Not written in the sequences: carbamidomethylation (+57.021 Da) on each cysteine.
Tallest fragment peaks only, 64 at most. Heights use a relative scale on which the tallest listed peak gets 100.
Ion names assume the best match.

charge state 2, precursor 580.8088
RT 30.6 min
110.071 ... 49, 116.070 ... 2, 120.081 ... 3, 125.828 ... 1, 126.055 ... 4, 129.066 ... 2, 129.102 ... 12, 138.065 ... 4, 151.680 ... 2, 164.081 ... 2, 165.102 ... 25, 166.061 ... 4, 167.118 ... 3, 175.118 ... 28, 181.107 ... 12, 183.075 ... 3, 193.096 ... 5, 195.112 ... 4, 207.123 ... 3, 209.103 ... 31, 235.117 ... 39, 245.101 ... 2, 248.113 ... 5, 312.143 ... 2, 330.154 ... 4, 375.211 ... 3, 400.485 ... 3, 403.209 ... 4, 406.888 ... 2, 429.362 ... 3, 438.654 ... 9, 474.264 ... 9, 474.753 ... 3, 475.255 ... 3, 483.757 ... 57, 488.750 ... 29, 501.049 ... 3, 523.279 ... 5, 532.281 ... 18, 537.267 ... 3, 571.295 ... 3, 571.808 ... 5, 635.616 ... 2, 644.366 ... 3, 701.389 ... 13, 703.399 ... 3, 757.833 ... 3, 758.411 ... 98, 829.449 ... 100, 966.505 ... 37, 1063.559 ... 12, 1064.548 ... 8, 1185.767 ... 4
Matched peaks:
| m/z | ion |
|---|---|
| 175.118 | y1 +R |
| 474.264 | y4 +GLE |
| 644.366 | y6 +GI |
| 701.389 | y7 +G |
| 758.411 | y8 +G |
| 829.449 | y9 +A |
| 966.505 | y10 +H |
| 483.757 | y10 2+ |
| 1063.559 | y11 +P |
| 532.281 | y11 2+ |
| 195.112 | b2 +PP |
| 403.209 | b4 +HA |
| 474.753 | y10-H2O 2+ |
| 523.279 | y11-H2O 2+ |
| 167.118 | a2 |
| 375.211 | a4 |
| 571.808 | prec-H2O 2+ |
| 129.066 | internal AG |
| 181.107 | internal HA-CO |
| 207.123 | internal PH-CO |
| 209.103 | internal HA |
| 235.117 | internal PH |
| 110.071 | immonium H |
Rank 1: PPHAGGGIGLER
How sure: secure, 99%
Modified residues: none | Chemical formula: C50H81N17O15 | Calculated monoisotopic mass: 1159.6098 Da | Precursor error: -5.8 ppm | Protein match: Aspartate--tRNA ligase, cytoplasmic (DARS1, P14868) | Organism: Homo sapiens | Precursor neutral mass: 1159.603 Da | Residues whose order the peaks leave open: G7-I8, G9-E11

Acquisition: The sample was prepared from Homo sapiens. The data were collected using HCD fragmentation.